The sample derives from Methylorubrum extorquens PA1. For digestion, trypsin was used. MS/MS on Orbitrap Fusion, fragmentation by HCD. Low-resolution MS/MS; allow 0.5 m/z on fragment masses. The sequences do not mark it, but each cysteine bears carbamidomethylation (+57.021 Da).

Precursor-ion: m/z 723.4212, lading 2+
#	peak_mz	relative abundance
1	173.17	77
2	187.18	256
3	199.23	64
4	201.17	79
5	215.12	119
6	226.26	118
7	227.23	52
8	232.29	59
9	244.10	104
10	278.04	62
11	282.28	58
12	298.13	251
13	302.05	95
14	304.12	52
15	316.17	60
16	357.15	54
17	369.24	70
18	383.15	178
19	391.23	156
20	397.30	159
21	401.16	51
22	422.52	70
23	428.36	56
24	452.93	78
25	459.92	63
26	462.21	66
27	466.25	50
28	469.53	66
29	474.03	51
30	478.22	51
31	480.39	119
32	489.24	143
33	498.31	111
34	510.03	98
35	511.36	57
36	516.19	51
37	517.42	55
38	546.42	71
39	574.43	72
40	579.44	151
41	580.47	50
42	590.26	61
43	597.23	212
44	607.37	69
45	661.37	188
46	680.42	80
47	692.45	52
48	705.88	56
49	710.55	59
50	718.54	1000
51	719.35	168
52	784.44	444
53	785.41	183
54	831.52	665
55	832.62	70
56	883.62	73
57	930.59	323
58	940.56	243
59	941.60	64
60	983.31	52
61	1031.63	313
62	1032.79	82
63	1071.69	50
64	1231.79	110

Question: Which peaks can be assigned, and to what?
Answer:
y_2 +GR: 232.29
y_5 +GSI: 489.24
y_6 +T: 590.26
y_7 +A: 661.37
y_8 +G: 718.54
y_9 +L: 831.52
y_10 +V: 930.59
y_11 +T: 1031.63
y_13 +TV: 1231.79
b_2 +TL: 215.12
b_3 +T: 316.17
b_3-H2O: 298.13
b_4-H2O: 397.30
b_5-H2O: 498.31
b_6-H2O: 597.23
b_7-H2O: 710.55
a_2: 187.18
y_8 isotope: 719.35
y_9 isotope: 832.62
y_11 isotope: 1032.79

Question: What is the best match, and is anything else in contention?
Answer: TLTVTVLGATGSIGR, probability 99%